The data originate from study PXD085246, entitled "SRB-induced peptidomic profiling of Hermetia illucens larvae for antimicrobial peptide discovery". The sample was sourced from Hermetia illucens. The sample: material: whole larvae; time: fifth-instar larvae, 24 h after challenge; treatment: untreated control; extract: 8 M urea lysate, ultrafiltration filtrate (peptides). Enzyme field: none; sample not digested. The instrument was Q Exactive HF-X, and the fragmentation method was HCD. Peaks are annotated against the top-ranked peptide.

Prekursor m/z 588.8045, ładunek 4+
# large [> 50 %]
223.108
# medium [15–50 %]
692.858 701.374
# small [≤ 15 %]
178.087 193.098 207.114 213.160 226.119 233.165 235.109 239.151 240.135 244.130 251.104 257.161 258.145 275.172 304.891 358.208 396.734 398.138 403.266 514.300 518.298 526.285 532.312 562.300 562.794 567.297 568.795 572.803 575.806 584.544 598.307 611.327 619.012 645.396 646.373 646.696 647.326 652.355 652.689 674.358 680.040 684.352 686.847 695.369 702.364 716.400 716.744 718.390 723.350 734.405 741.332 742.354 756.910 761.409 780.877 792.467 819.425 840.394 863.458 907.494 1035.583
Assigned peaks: 207.11 int YA-28 | 223.11 a2 | 235.11 int YA | 244.13 int DK | 251.10 b2 | 257.16 y2-18 | 258.15 y2-17 | 275.17 y2 | 396.73 y6(2+) | 398.14 b3 | 403.27 y3 | 514.30 y4-18 | 518.30 y8(2+) | 532.31 y4 | 567.30 y9-17(2+) | 572.80 p-64(4+) | 575.81 y9(2+) | 584.54 p-17(4+) | 611.33 y10(2+) | 645.40 y5 | 652.36 y16(3+) | 652.69 y16(3+) iso1 | 684.35 y11-17(2+) | 692.86 y11(2+) | 701.37 y17(3+) | 723.35 b12(2+) | 741.33 b6 | 756.91 y12(2+) | 780.88 b13(2+) | 792.47 y6 | 840.39 b7 | 863.46 y14(2+) | 907.49 y7 | 1035.58 y8
Putative IDs:
1. SYM(+15.99)TKNVKYADKDFLEKQK, high
PTMs: oxidation on M3; Molecular formula: C105H166N26O33S; Calculated mass: 2351.1831 Da; Error: +2.4 ppm; Backbone bonds with an ion: 15 of 18; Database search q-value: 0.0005; Source protein: Uncharacterized protein (HERILL_LOCUS7955, A0A7R8UQI8); Taxon: Hermetia illucens; Measured neutral mass: 2351.189 Da